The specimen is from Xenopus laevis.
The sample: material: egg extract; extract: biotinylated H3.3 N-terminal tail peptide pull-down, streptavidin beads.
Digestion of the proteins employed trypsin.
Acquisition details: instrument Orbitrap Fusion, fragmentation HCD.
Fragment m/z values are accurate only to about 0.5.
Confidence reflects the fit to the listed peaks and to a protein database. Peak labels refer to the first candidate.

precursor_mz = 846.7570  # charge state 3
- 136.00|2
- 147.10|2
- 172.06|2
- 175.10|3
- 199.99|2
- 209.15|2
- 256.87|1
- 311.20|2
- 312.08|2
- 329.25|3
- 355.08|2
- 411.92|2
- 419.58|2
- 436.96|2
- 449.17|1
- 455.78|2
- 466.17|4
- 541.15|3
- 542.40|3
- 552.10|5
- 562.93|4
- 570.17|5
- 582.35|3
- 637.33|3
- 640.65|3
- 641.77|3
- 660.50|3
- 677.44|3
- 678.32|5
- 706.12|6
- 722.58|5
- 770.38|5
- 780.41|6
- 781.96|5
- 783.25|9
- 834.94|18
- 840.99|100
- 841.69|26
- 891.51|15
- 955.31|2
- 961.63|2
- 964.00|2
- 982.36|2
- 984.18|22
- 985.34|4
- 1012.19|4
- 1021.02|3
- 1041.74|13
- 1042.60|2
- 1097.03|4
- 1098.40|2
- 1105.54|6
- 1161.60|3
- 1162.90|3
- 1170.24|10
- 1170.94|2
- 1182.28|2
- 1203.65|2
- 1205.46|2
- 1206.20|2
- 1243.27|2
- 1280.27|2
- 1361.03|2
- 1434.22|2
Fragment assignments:
y1 175.10
y5 541.15
y13^2+ 706.12
y14^2+ 770.38
y16^2+ 891.51
y17^2+ 955.31
y18^2+ 984.18
y19^2+ 1041.74
y20^2+ 1105.54
y21^2+ 1170.24
y21^3+ 780.41
b3-NH3 312.08
b9-NH3 982.36
y15^2+ or b15^2+ 834.94
p-H2O^3+ 840.99
Peptide candidates:
1. QAEQDGKLEEERLAAESITHGAR - 99%
Formula: C104H172N34O40
Error: +0.9 ppm
Explained intensity: 57%
Backbone bonds with an ion: 10 of 22
Source protein: MGC132396 protein (tbcb.S, Q3KPK1)
Taxon: Xenopus laevis
Neutral mass: 2537.249 Da
Order taken from the database: Q1-A2, L8-E9, E11-I18, T19-A22